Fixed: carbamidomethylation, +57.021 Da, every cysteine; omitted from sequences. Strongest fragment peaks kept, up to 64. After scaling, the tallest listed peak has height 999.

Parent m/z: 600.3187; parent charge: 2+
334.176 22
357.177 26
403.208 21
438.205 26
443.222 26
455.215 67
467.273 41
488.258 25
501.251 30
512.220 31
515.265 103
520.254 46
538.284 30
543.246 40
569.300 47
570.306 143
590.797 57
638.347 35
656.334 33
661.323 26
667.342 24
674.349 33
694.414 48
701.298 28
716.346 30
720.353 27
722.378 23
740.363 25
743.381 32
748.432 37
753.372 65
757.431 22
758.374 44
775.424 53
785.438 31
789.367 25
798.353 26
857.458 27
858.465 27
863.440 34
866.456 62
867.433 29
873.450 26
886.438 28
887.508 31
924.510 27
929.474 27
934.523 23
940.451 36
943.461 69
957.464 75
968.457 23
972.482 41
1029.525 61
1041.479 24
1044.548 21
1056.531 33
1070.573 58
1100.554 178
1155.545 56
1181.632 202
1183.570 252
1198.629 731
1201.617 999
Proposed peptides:
1) VAYLDKEFSK (90%)
Molecular formula: C56H86N12O17 | Calculated monoisotopic mass: 1198.6234 Da | Precursor mass error: -0.5 ppm | Bond coverage: 5 of 9 | Protein match: GRIP1-associated protein 1 (Gripap1, Q8VD04) | Protein positions: 45-54 | Protein's organism: Mus musculus | Neutral mass: 1198.623 Da
Peak annotations: 638.35: y5 | 753.37: y6 | 866.46: y7 | 1029.53: y8 | 515.27: y8 2+ | 1100.55: y9 | 334.18: b3

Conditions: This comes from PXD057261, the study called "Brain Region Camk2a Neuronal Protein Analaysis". This sample is of Mus musculus origin. Experimental condition: extract: BONCAT-labelled protein enrichment (DBCO beads). Enzymatic digestion was performed using trypsin. What were the spectra measured on? timsTOF Pro.